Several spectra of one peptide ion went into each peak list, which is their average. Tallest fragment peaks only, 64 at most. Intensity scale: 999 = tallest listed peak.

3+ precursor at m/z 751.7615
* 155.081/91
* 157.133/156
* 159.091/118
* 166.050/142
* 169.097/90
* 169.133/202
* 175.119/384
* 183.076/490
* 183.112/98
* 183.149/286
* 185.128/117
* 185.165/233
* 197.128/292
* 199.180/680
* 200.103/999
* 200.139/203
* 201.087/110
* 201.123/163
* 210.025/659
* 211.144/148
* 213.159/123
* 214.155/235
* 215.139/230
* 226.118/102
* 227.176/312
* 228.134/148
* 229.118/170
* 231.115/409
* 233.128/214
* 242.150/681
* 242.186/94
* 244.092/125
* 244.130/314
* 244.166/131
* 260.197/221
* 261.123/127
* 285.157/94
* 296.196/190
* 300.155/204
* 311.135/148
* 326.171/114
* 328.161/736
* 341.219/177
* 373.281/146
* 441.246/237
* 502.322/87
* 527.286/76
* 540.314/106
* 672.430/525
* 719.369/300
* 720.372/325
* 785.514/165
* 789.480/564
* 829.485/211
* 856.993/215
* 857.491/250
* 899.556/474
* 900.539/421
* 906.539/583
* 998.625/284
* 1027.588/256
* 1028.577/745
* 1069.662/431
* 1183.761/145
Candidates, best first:
1. AQQIVDATDKLAVN(deam)IGLEILK (0.99)
Elemental formula: C100H173N25O33
Calculated monoisotopic mass: 2252.2628 Da
Matched intensity: 30%
Backbone bonds with an ion: 10 of 20
Species: Escherichia coli
Peak assignments:
b2-NH3	183.076
b2	200.103
y2-H2O	242.186
y2	260.197
int. GLE	300.155
b3-NH3	311.135
b3	328.161
int. QIV	341.219
y3	373.281
b4	441.246
y4	502.322
b5	540.314
y6	672.430
y7	785.514
y16++	857.491
y8	900.539
y19++	1027.588

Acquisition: The sample comes from Escherichia coli. Fragmentation by HCD.